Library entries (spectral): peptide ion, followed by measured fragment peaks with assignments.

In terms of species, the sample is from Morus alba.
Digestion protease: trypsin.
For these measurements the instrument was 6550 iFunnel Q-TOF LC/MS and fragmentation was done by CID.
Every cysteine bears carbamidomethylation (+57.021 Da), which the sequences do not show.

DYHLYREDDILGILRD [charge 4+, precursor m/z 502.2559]
72.0794 11
86.0958 100 imm(L/I)
88.0404 7 a1
89.0580 5
115.0733 4
117.0888 3
120.0796 9
126.0913 4
129.0995 6
130.0668 7
136.0849 4
140.0672 5
143.1157 9
157.1349 4
171.1100 16
175.1338 5
177.1107 4
186.1246 3
193.0928 4
225.1005 3
251.1460 4
253.1627 8
258.0994 3
286.6463 8
287.1733 6 y5(2+)
290.1471 4 y2
343.7115 3 y6(2+)
344.2118 3
403.2284 21 y3
417.1576 3
419.8541 3
432.0944 7
433.7064 4
467.3081 4
485.2385 9
485.3281 3
507.2582 4
511.2413 5
511.7267 6
516.3094 6 y4
521.7560 6
566.2968 5
572.2988 6
573.3312 56 y5
582.7433 5
595.7532 6
604.2535 45 b9(2+)
612.2540 4
624.9915 8 b15(3+)
638.7888 4
639.8736 3
644.3658 3
652.2891 4 b10-NH3(2+)
660.5926 4
660.7961 18 b10(2+)
686.4145 4 y6
703.3391 4
720.3773 3
745.8543 5 b12(2+)
780.4296 3
782.8315 3
846.4641 4
848.4081 5 b6
1208.4939 4
Confidence in the match: secure

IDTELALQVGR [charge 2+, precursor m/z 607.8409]
72.0797 50 imm(V)
84.0791 23
86.0954 97 imm(L/I)
101.0688 19
130.0604 16
136.0747 23
183.1424 22
185.0917 29
199.1800 38
204.1357 14
207.1079 16
213.0830 15
229.1180 85 b2
231.0969 37 int TE
232.1393 44 y2
283.0612 18
285.1334 13
312.1489 19
329.1912 15
331.2005 46
344.1785 15 int TEL
367.2265 16
371.1853 26
428.7337 17
430.6773 31
459.2093 17 b4
459.2654 77 y4
478.1812 16
485.2648 21 y9-NH3(2+)
493.7838 27 y9(2+)
502.2942 20
512.1777 16
524.7393 14
527.0569 28
530.2444 18
535.2613 20
536.0155 21
552.2200 15
554.2958 19
559.2800 31
572.2800 24
572.3477 30 y5
573.3432 21
577.2785 17
580.9066 13
586.3615 23
598.8411 38 prec-H2O(2+)
599.2772 29
599.3286 21 prec-NH3(2+)
615.3821 17
643.3228 27 b6
643.3831 100 y6
644.3187 28
651.3276 22
655.2345 13
696.3542 15
700.3749 17
744.4163 29
756.3953 18
756.4767 39 y7
853.3461 21
859.4827 14
983.5405 14 b9
986.5510 27 y9
Confidence in the match: secure